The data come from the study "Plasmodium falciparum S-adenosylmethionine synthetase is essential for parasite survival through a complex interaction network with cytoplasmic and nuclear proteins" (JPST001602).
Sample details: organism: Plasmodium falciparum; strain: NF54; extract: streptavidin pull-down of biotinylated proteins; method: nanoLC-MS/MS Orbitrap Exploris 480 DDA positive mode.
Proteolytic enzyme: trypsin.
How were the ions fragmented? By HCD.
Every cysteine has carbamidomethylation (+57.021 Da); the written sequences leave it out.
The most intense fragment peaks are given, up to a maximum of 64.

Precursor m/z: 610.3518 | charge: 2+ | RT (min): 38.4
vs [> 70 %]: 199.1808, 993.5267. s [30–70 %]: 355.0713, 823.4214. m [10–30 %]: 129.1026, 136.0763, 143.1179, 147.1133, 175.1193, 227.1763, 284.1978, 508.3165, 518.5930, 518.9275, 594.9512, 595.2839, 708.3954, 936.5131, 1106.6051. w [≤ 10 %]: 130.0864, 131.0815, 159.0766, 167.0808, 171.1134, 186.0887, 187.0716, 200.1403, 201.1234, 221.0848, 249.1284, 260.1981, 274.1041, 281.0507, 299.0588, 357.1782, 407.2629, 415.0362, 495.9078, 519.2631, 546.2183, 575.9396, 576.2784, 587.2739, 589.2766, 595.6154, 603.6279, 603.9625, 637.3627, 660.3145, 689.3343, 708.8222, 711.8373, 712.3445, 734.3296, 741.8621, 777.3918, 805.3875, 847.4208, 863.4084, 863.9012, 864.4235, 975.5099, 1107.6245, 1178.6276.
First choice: LLGIDAETFLK
Assignment confidence: 99%
PTMs: none | Chemical formula: C57H94N12O17 | Precursor error: +2.5 ppm | Share of listed intensity explained: 58% | Cleavages seen: 10 of 10 | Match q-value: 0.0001
Ions assigned:
- y1-H2O, 129.1026
- y1-NH3, 130.0864
- internal LG-CO, 143.1179
- y1, 147.1133
- internal DA-CO, 159.0766
- internal LG, 171.1134
- internal DA, 187.0716
- a2, 199.1808
- b2, 227.1763
- y2, 260.1981
- b3, 284.1978
- internal GIDA, 357.1782
- y3, 407.2629
- y4, 508.3165
- y5, 637.3627
- y6, 708.3954
- y7, 823.4214
- y8, 936.5131
- y9-H2O, 975.5099
- y9, 993.5267
- y10, 1106.6051